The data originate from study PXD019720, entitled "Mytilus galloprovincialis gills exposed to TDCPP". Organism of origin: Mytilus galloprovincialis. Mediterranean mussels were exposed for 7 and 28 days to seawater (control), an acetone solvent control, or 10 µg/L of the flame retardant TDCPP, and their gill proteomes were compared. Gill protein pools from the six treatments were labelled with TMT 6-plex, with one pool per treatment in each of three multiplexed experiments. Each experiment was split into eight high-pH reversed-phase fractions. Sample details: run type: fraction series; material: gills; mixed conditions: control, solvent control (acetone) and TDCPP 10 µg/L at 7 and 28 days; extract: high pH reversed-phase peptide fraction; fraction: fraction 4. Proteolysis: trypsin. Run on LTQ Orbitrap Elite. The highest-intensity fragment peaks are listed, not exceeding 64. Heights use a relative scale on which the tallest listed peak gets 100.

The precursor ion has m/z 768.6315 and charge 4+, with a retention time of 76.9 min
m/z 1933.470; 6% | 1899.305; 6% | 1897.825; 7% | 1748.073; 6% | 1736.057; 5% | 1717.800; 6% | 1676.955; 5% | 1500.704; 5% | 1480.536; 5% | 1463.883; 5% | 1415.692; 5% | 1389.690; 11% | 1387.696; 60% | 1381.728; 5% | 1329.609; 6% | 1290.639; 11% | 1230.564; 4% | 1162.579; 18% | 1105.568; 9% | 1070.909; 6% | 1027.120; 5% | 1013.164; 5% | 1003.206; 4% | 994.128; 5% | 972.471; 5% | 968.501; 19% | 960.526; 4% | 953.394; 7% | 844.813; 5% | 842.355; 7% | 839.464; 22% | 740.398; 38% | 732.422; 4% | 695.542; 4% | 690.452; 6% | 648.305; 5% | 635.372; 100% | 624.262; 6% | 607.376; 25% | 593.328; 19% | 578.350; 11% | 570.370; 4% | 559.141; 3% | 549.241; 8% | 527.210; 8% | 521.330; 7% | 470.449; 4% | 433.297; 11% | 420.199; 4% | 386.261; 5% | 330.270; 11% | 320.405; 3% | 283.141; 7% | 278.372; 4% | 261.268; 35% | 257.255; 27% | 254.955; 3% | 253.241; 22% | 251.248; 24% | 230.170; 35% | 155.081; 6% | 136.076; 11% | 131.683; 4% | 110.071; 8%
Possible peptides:
  K[TMT6plex]YGGPPPGQDESNQPGAGHEVFC[Carbamidomethyl]GK[TMT6plex]: 0.90
  [TMT6plex]-KYGGPPPGQDESNQPGAGHEVFC[Carbamidomethyl]GK[TMT6plex]: 0.10
These differ only in where the modification sits.
Mods: a TMT 6/10/11-plex tag on K1, carbamidomethylation on C23 and a TMT 6/10/11-plex tag on K25
Chemical formula: C128[13C]8H205N35[15N]2O42S
Monoisotopic mass: 3070.4973 Da
Precursor mass error: -0.1 ppm
Matched intensity: 61%
Bond coverage: 13 of 24
Protein's organism: Mytilus galloprovincialis
Peaks accounted for under the best match: 635.372 = b4, 1387.696 = y11, 740.398 = y4, 230.170 = cleaved tag, 607.376 = a4, 839.464 = y5, 968.501 = y6, 593.328 = y3, 1162.579 = y8, 330.270 = a1, 578.350 = b3, 433.297 = y2, 1290.639 = y10, 136.076 = immonium Y, 1105.568 = y7, 110.071 = immonium H, 527.210 = int PGQDE, 549.241 = int PGAGHE, 283.141 = int PGQ, 521.330 = b2, 624.262 = int PPGQDE, 155.081 = int GP, 420.199 = int PGAGH, 732.422 = b5